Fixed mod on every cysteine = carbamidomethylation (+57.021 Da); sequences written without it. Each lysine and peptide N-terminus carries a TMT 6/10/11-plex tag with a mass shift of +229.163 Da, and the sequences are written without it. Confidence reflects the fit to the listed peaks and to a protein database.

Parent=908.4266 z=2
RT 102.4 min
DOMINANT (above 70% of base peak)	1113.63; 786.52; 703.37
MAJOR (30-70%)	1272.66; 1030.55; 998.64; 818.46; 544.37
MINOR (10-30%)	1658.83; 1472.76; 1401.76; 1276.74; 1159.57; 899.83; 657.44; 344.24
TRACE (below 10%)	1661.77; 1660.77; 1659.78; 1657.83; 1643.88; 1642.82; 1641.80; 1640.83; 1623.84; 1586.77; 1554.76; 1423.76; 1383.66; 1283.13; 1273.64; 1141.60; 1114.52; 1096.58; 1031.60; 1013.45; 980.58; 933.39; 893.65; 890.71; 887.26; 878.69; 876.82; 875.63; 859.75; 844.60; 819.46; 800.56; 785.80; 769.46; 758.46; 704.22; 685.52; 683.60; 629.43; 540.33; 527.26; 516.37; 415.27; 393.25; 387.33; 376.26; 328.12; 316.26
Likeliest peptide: NAEIEPDDYFMSR - secure, 99%
Modified residues: only the fixed ones
Monoisotopic mass: 1814.8348 Da
Backbone bonds with an ion: 12 of 12
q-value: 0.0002
From protein: Nuclease EXOG, mitochondrial (EXOG, Q9Y2C4)
Position in protein: 334-346
Marked peaks: a1 at 316.26 | b1 at 344.24 | y3-NH3 at 376.26 | a2 at 387.33 | y3 at 393.25 | b2 at 415.27 | a3 at 516.37 | y4 at 540.33 | b3 at 544.37 | a4 at 629.43 | b4 at 657.44 | y5-H2O at 685.52 | y5 at 703.37 | y5+i at 704.22 | a5 at 758.46 | b5-NH3 at 769.46 | b5 at 786.52 | y6-H2O at 800.56 | y6 at 818.46 | y6+i at 819.46 | precursor-H2O^2 at 899.83 | y7 at 933.39 | b7-H2O at 980.58 | b7 at 998.64 | y8-NH3 at 1013.45 | y8 at 1030.55 | y8+i at 1031.60 | b8-NH3 at 1096.58 | b8 at 1113.63 | b8+i at 1114.52 | y9-H2O at 1141.60 | y9 at 1159.57 | y10 at 1272.66 | y10+i at 1273.64 | b9 at 1276.74 | y11-H2O at 1383.66 | y11 at 1401.76 | b10 at 1423.76 | y12 at 1472.76 | b11 at 1554.76 | b12-H2O at 1623.84 | b12 at 1641.80 | b12+i at 1642.82

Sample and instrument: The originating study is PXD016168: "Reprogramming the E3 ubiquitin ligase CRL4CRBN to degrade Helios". Origin (species): Homo sapiens. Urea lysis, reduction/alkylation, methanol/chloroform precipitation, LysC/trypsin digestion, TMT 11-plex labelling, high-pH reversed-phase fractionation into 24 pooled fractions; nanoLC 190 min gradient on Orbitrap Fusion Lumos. Experimental condition: run type: fraction series; strain: Jurkat; material: cells; health: T-cell acute lymphoblastic leukemia cell line; time: 4 hours; tmt channels: vehicle (DMSO) x3, ALV1 1 µM, ALV2 1 µM; fraction: 18. The proteins underwent trypsin digestion. Setup: Orbitrap Fusion Lumos, CID. Fragments were measured at unit resolution, so match them within 0.5 m/z.